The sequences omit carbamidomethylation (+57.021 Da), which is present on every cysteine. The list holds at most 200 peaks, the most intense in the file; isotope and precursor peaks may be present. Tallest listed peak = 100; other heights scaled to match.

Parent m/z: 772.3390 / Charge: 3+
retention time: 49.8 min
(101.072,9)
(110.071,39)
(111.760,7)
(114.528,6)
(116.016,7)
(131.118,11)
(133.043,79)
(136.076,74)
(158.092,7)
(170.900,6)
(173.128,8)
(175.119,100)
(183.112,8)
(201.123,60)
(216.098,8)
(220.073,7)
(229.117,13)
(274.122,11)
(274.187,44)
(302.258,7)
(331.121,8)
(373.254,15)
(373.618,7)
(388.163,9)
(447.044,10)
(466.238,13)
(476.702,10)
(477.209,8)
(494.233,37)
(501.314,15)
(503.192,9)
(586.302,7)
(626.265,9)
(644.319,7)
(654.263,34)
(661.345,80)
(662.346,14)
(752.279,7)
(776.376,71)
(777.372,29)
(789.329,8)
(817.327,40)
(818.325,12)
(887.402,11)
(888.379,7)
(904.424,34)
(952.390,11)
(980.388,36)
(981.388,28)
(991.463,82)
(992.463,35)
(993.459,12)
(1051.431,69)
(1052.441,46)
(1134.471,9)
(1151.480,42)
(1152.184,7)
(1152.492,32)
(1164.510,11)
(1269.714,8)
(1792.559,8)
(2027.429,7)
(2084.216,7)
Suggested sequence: DLAGHCYYALCSQDCQVVR - high, 99%
Elemental formula: C96H147N29O32S3; Explained intensity: 87%; Cleavages seen: 15 of 18; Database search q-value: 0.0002; Protein: Mucin-5AC (MUC5AC, P98088); Protein's organism: Homo sapiens; Residues whose order the peaks leave open: D1-L2, A3-H5
Peak labels:
- immonium Q, 101.072
- immonium H, 110.071
- immonium C(cam), 133.043
- immonium Y, 136.076
- y1-NH3, 158.092
- y1, 175.119
- a2, 201.123
- internal-SQ, 216.098
- b2, 229.117
- internal-LC, 274.122
- y2, 274.187
- internal-SQD, 331.121
- y3, 373.254
- internal-CQV, 388.163
- a5, 466.238
- b5, 494.233
- y4, 501.314
- internal-DCQV, 503.192
- a6, 626.265
- y5-NH3, 644.319
- b6, 654.263
- y5, 661.345
- y5 isotope, 662.346
- y6, 776.376
- a7, 789.329
- b7, 817.327
- b7 isotope, 818.325
- y7-NH3, 887.402
- y7, 904.424
- a8, 952.390
- b8, 980.388
- b8 isotope, 981.388
- y8, 991.463
- y8 isotope, 992.463
- y8 2nd isotope, 993.459
- b9, 1051.431
- b9 isotope, 1052.441
- y9-NH3, 1134.471
- y9, 1151.480
- y9 isotope, 1152.492
- b10, 1164.510

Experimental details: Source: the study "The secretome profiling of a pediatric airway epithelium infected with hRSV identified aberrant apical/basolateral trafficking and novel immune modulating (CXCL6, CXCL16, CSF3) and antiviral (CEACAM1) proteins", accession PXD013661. The sample was sourced from Homo sapiens. Sample details: material: well-differentiated pediatric bronchial epithelial cell culture secretome; time: 96 hours post-infection. The enzyme used for digestion was trypsin. The peptide ions were fragmented by HCD; the mass spectrometer was Q Exactive.